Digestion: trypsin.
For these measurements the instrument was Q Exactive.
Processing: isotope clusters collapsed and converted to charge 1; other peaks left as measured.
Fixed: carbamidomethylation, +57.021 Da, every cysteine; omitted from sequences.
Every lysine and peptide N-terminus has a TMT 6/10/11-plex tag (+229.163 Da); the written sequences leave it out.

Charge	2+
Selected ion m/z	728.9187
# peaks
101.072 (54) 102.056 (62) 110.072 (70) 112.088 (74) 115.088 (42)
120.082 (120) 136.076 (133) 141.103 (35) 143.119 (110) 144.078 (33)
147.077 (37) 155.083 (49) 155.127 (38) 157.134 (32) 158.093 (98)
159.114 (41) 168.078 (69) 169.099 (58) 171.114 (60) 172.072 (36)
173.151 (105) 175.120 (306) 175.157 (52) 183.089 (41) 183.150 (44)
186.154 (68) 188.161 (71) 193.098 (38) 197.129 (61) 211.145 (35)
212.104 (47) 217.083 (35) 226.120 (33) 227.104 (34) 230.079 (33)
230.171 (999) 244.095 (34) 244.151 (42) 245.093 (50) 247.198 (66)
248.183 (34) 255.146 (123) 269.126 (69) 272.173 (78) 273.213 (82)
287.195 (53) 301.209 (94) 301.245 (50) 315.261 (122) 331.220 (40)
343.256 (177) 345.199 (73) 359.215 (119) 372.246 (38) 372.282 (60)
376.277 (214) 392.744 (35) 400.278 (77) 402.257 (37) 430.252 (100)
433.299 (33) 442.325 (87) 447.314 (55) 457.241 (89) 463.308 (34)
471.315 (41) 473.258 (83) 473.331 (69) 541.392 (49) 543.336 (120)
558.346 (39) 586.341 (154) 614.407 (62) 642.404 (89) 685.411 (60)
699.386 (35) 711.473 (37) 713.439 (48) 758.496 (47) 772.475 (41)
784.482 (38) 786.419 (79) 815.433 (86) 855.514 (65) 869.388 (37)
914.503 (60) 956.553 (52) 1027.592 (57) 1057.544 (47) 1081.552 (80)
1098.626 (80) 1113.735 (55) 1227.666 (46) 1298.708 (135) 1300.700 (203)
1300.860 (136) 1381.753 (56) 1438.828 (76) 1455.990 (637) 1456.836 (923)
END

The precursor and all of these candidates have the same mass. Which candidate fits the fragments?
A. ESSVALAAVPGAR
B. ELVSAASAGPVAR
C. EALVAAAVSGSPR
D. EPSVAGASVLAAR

Final answer: C, EALVAAAVSGSPR. Tally of matched b and y ions: 3 for A, 3 for B, 13 for C and 3 for D.

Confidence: 0.99
Fragment annotation:
cleaved tag	230.171
precursor	1456.836
y1	175.120
y2-NH3	255.146
b3	543.336
b1	359.215
b2	430.252
y1-NH3	158.093
b4	642.404
y9	815.433
b10	1098.626
y2	272.173
R-NH3 immonium	112.088
b7	855.514
a4	614.407
E immonium	102.056
y10	914.503
y11	1027.592
b5	713.439
a1	331.220
b6	784.482
a2	402.257